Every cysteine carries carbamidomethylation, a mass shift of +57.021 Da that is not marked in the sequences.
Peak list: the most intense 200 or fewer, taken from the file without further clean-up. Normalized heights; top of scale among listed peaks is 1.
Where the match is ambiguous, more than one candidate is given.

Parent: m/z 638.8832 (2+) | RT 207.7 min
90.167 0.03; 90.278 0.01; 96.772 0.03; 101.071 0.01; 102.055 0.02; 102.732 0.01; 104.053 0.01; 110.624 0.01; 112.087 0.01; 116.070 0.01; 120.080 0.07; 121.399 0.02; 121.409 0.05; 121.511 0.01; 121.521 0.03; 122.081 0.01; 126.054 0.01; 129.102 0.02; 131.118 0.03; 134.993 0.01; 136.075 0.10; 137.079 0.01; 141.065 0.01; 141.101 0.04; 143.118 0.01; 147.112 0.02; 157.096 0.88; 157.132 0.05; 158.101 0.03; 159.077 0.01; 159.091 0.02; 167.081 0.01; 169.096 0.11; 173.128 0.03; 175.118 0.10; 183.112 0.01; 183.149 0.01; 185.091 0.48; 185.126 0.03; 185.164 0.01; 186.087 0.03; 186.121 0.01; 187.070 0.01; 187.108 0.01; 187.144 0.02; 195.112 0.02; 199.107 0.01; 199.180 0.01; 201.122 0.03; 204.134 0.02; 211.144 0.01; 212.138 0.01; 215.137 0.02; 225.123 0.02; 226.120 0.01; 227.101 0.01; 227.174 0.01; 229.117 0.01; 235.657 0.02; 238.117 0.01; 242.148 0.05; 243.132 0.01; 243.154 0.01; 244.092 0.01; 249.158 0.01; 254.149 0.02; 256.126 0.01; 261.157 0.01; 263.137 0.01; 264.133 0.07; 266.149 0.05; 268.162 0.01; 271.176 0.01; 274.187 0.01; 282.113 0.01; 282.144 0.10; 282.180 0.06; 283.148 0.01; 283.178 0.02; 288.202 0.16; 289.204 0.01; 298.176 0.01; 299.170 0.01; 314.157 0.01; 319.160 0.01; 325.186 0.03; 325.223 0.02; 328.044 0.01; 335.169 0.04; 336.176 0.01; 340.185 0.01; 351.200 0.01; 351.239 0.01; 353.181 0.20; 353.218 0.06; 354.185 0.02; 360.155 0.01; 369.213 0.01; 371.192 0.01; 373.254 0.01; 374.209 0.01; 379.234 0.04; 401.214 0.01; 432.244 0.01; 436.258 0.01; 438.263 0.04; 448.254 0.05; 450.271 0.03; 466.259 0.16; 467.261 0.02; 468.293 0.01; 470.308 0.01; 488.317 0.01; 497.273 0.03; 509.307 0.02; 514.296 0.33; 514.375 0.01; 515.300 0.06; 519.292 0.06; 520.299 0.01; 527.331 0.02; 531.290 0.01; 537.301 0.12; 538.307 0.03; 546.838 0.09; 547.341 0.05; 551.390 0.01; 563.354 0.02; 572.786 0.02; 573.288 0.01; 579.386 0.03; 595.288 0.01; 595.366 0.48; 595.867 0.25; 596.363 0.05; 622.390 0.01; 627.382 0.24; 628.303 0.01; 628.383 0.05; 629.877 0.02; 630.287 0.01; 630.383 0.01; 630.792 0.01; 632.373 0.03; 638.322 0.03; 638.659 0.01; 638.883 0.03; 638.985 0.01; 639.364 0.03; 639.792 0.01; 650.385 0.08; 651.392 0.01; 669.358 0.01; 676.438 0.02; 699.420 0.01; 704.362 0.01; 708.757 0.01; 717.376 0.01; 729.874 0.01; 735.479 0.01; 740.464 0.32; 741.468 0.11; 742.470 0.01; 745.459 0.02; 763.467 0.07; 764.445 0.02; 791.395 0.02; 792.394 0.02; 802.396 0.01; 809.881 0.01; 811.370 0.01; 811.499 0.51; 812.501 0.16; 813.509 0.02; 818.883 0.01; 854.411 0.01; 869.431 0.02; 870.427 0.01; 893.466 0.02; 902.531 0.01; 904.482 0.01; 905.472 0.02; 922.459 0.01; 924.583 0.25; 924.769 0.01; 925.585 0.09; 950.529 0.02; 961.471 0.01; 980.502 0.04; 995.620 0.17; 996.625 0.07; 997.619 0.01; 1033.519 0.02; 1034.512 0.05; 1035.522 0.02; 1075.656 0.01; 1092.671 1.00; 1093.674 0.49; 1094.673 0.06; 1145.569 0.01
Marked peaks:
102.055 Imm-E
112.087 Imm-R-NH3
141.101 internal PA-CO
157.096 a2
157.132 internal AL-CO
158.101 a2 M+1
167.081 b2-H2O
169.096 internal PA
175.118 y1
183.149 internal LP-CO
185.091 b2
185.126 internal AL
195.112 internal PP
199.107 internal PE-CO
199.180 internal LL-CO
211.144 internal LP
215.137 internal EL-CO
225.123 internal EL-H2O
227.101 internal PE
227.174 internal LL
243.132 internal EL
254.149 a3
264.133 b3-H2O
266.149 internal PPA
271.176 y2-NH3
282.144 b3
282.180 internal PAL
283.148 b3 M+1
288.202 y2
289.204 y2 M+1
325.186 a4
335.169 b4-H2O
340.185 internal LPE
353.181 b4
353.218 internal PALA
354.185 b4 M+1
379.234 internal PPAL
448.254 b5-H2O
450.271 internal PPALA
466.259 b5
467.261 b5 M+1
497.273 y4-NH3
509.307 a6
514.296 y4
515.300 y4 M+1
519.292 b6-H2O
520.299 b6-H2O M+1
537.301 b6
538.307 b6 M+1
546.838 y10(2+)
547.341 y10(2+) M+1
563.354 internal PPALAL
579.386 internal PALALL
595.366 y11(2+)
595.867 y11(2+) M+1
596.363 y11(2+) M+2
622.390 a7
627.382 y5
628.383 y5 M+1
629.877 prec-H2O(2+)
630.383 prec-H2O(2+) M+1
632.373 b7-H2O
638.883 prec(2+)
650.385 b7
651.392 b7 M+1
740.464 y6
741.468 y6 M+1
742.470 y6 M+2
745.459 b8-H2O
763.467 b8
811.499 y7
812.501 y7 M+1
813.509 y7 M+2
924.583 y8
925.585 y8 M+1
995.620 y9
996.625 y9 M+1
1092.671 y10
1093.674 y10 M+1
1094.673 y10 M+2
Peptide matches:
#1 SPPALALLPELR: 99%
Mods: none
Chemical formula: C59H101N15O16
Residues whose order the peaks leave open: P9-E10
Likely interfering peptide: LQELMDLLDGK (2+, m/z 637.84): y1 147.112, y2 204.134, b2 242.148, y3 319.160, b3 371.192, y4 432.244, y7 791.395, y8 904.482, y9 1033.519

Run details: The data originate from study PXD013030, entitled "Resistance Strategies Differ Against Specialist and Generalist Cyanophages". Recorded for this sample: organism: Synechococcus; treatment: cyanophage infection. The protease here was trypsin. Acquisition: HCD on Q Exactive.